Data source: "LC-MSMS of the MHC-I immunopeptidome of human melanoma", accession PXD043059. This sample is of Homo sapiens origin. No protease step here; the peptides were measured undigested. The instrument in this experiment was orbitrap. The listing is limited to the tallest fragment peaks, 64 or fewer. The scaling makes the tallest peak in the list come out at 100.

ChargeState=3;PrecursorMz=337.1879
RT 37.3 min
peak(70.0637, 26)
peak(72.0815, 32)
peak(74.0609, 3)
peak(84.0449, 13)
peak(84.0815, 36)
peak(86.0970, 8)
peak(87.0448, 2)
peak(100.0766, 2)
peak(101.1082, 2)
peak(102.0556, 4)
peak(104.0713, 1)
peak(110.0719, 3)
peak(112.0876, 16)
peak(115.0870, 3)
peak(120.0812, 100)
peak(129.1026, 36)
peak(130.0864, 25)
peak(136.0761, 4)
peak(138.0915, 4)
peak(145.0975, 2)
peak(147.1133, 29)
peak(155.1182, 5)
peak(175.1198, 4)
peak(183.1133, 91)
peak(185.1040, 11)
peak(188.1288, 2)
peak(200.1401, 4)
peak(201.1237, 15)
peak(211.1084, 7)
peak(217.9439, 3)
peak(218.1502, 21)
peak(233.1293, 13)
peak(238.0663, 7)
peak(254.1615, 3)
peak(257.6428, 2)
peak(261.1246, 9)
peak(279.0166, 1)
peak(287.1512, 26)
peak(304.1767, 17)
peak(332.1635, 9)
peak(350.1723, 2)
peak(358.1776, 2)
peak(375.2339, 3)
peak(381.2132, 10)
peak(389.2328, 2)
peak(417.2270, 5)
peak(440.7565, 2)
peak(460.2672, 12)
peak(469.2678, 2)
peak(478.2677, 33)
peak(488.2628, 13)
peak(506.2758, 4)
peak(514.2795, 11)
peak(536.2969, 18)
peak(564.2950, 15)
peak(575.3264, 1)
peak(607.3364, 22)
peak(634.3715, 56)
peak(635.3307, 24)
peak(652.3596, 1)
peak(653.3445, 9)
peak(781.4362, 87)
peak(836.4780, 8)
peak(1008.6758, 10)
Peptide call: EVFRPYAK
Confidence: high, 99%
PTMs: none; Monoisotopic mass: 1008.5393 Da; Intensity explained: 69%; Bond coverage: 7 of 7; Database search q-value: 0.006; Measured neutral mass: 1008.542 Da
Peak identities:
70.06	imm(P)
72.08	imm(V)
74.06	y1²⁺
84.04	imm(E-H2O)
84.08	imm(K-NH3)
101.11	imm(K)
102.06	a1
112.09	imm(R-NH3)
120.08	imm(F)
129.10	y1-H2O
130.09	y1-NH3
136.08	imm(Y)
147.11	y1
200.14	y2-H2O
201.12	a2
211.11	b2-H2O
218.15	y2
233.13	internal PY-CO
254.16	internal RP
257.64	b4-H2O²⁺
261.12	internal PY
304.18	internal FR
332.16	internal PYA
358.18	b3-H2O
381.21	y3
417.23	internal RPY
440.76	y7²⁺
478.27	y4
488.26	internal RPYA
514.28	b4-H2O
564.30	internal FRPY
634.37	y5
781.44	y6